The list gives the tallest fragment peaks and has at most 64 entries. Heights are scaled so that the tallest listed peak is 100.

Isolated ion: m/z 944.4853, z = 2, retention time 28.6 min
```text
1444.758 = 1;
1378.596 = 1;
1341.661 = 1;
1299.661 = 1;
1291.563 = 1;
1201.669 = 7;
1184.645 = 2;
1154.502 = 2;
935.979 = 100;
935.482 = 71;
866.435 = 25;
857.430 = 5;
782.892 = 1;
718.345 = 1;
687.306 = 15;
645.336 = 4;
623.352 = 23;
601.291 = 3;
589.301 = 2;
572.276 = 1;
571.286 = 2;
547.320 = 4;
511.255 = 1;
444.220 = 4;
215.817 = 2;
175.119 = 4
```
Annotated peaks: 175.119 = y(1) | 444.220 = b(4) | 547.320 = y(5) | 572.276 = b(5) | 687.306 = b(6) | 857.430 = b(15)++ | 935.482 = p-H2O++ | 935.979 = p-NH3++ | 1184.645 = y(10)-NH3 | 1201.669 = y(10) | 1299.661 = y(11)-NH3 | 1341.661 = b(11) | 1444.758 = y(12)
Leading candidate: SRAEQDQQRLETLSAR
Confidence: 90%
Mods: none
Calculated monoisotopic mass: 1886.9559 Da
Matched intensity: 76%
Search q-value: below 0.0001
Measured neutral mass: 1886.956 Da
Order not shown by the fragments: S1-E4, Q7-E11, T12-A15

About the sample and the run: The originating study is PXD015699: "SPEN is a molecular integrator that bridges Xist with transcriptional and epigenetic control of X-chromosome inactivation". Sample from Mus musculus. Conditions of this sample: material: nuclear extract; extract: GFP-trap immunoprecipitate. Protein digestion was performed with trypsin. Peptides were fragmented with HCD and the spectra were recorded on Q Exactive HF-X.